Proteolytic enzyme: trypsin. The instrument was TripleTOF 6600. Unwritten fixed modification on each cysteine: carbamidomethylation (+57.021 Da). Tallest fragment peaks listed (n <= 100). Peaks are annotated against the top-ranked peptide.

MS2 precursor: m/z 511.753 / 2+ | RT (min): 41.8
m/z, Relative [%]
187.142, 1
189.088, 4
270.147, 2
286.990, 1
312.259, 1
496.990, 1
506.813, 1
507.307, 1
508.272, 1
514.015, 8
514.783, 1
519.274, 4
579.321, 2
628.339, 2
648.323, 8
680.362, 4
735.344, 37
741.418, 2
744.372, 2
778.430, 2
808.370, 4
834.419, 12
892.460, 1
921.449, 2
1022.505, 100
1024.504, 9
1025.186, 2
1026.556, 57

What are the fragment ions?
y(4)	519.274
y(5) +E	648.323
y(6) +S	735.344
y(7) +V	834.419
y(8) +S	921.449
b(2) +TS	189.088
b(3)-H2O	270.147
precursor	1022.505

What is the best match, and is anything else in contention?
  TSVSEALCR: 99%

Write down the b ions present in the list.
b2.